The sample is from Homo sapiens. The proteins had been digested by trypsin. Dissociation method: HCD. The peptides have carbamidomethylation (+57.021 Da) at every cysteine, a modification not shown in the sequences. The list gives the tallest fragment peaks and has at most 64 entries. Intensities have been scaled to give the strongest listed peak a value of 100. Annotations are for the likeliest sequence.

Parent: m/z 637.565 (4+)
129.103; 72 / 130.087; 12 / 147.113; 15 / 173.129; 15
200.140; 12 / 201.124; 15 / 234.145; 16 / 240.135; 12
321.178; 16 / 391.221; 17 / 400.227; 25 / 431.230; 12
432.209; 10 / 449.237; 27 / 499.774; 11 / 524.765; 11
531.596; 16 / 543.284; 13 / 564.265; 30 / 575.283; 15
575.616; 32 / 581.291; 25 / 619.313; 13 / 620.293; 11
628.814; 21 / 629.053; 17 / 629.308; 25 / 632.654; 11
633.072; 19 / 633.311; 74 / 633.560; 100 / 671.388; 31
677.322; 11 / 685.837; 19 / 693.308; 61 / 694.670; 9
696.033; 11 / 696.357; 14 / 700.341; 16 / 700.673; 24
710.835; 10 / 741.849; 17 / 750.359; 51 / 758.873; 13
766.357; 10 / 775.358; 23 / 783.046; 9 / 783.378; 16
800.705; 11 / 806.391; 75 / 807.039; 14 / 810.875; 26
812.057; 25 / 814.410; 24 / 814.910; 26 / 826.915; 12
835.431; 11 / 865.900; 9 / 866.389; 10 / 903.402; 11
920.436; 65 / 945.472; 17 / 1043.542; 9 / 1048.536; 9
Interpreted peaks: 147.113 y1, 234.145 y2, 321.178 y3, 449.237 y4, 564.265 y5, 693.308 y6, 806.391 y7, 920.436 y8, 1048.536 y9, 524.765 y9++, 710.835 y12++, 775.358 y13++, 810.875 y14++, 783.046 y20+++, 812.057 y21+++, 201.124 b2, 671.388 b6, 400.227 b7++, 499.774 b9++, 628.814 b11++, 685.837 b12++, 750.359 b13++, 814.410 b14++, 581.291 b15+++, 700.341 b18+++, 129.103 y1-H2O, 130.087 y1-NH3, 431.230 y4-H2O, 432.209 y4-NH3, 903.402 y8-NH3, 766.357 y13-H2O++, 865.900 y15-H2O++, 866.389 y15-NH3++, 391.221 b7-H2O++, 677.322 b12-NH3++, 741.849 b13-NH3++, 173.129 a2, 633.311 precursor-NH3++++, 633.560 precursor-NH3++++ 13C, 700.673 b18+++ 13C, 783.378 y20+++ 13C, 814.910 b14++ 13C
Call: LSARDKQQAEENEKNLEDQSSK, probability 0.99
PTMs: none | Chemical formula: C102H171N33O43 | Calculated monoisotopic mass: 2546.2209 Da | Share of listed intensity explained: 78% | Protein: Raftlin (RFTN1, Q14699) | Location: 466-487 | Neutral mass: 2546.231 Da | Order not fixed by the main ion series: A3-K6